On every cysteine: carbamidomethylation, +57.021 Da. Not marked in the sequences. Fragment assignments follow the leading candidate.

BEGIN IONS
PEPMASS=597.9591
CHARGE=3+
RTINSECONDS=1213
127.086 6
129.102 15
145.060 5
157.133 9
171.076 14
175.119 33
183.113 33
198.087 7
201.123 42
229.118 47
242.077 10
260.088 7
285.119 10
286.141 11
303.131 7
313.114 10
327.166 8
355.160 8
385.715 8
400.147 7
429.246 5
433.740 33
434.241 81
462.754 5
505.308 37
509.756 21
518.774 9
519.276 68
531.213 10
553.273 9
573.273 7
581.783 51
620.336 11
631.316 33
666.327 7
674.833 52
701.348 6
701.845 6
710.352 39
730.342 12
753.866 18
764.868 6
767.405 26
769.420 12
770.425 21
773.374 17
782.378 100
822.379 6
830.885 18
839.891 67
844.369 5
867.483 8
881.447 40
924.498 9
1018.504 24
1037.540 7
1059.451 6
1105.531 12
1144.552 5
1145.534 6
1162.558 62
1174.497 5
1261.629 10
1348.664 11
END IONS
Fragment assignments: y1 +R 175.119; y4 +TTK 505.308; y5 +D 620.336; y6 +F 767.405; y7 +N 881.447; y8 +H 1018.504; y8(2+) 509.756; y9 +S 1105.531; y9(2+) 553.273; y10 +G 1162.558; y10(2+) 581.783; y11 +V 1261.629; y11(2+) 631.316; y12 +S 1348.664; y12(2+) 674.833; y13(2+) +A 710.352; y14(2+) +S 753.866; y15(2+) +G 782.378; y16(2+) +D 839.891; b2 +LD 229.118; b3 +G 286.141; y10-18 1144.552; y10-17 1145.534; y10-17(2+) 573.273; y13-18(2+) 701.348; y13-17(2+) 701.845; y15-18(2+) 773.374; y16-18(2+) 830.885; b4-18 355.160; a2 201.123; internal-GS 145.060; internal-DGS-18 242.077; internal-DGS 260.088; internal-GSAS 303.131
Proposed peptides:
1) LDGSASVGSHNFDTTKR	near certain, 99%
Mods: none; Formula: C74H118N24O28; Calculated mass: 1790.8547 Da; Backbone bonds with an ion: 14 of 16; Organism: Homo sapiens; Order not fixed by the main ion series: T14-K16

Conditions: Sample species: Homo sapiens. Experimental condition: material: saphenous vein tissue; clinical group: varicose vein; extract: 4 M guanidine hydrochloride extract. Tandem mass spectra were obtained by HCD.